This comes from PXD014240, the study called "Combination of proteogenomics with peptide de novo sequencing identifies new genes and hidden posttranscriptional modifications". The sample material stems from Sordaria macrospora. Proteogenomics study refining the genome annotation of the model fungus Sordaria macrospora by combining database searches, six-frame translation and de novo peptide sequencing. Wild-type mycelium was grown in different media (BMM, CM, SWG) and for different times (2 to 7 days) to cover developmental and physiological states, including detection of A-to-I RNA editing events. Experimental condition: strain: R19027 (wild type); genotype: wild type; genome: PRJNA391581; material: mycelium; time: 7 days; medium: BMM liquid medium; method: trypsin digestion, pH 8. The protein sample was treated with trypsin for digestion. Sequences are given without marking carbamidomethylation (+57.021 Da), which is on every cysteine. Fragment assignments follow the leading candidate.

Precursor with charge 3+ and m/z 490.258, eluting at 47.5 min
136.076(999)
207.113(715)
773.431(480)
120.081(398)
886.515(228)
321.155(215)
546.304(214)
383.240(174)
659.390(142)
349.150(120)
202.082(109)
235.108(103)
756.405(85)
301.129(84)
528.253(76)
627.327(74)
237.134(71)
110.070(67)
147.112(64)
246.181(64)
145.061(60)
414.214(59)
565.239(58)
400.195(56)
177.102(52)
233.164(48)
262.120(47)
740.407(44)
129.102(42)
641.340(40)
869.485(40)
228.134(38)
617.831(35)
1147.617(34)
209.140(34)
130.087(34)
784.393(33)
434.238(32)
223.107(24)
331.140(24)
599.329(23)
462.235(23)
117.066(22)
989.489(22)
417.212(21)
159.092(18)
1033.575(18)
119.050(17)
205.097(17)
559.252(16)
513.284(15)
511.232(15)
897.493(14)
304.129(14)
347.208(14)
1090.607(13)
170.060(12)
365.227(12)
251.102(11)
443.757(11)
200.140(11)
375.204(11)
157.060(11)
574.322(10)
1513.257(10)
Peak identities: {"y1 +K": 147.11, "y2 +V": 246.18, "y3 +H": 383.24, "y4 +Y": 546.30, "y5 +L": 659.39, "y6 +N": 773.43, "y7 +I": 886.52, "y7^2": 443.76, "y8 +F": 1033.58, "y9 +G": 1090.61, "y10 +G": 1147.62, "y10^2": 574.32, "y11^2 +S": 617.83, "b2 +AY": 235.11, "y1-18": 129.10, "y1-17": 130.09, "y3-18": 365.23, "y6-17": 756.41, "y7-17": 869.49, "b3-18": 304.13, "b6-18": 565.24, "a2": 207.11, "internal-SG-28": 117.07, "internal-SG": 145.06, "internal-GF-28": 177.10, "internal-IN-28": 200.14, "internal-SGG": 202.08, "internal-GF": 205.10, "internal-HV-28": 209.14, "internal-YS-28": 223.11, "internal-IN": 228.13, "internal-HV": 237.13, "internal-YS": 251.10, "internal-GGF": 262.12, "internal-YH": 301.13, "internal-SGGF": 349.15, "internal-FIN": 375.20, "internal-YHV": 400.20, "internal-LYH": 414.21, "internal-LYHV": 513.28, "internal-NLYH": 528.25, "imm(H)": 110.07, "imm(F)": 120.08, "imm(Y)": 136.08}
Leading candidate: AYSGGFINLYHVK
Reliability: 0.99
Molecular formula: C70H101N17O18 | Matched intensity: 87% | Cleavages seen: 11 of 12 | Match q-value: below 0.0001 | From protein: Proteasome subunit beta (SMACR_02780, A0A8S8ZVE2) | Observed mass: 1467.752 Da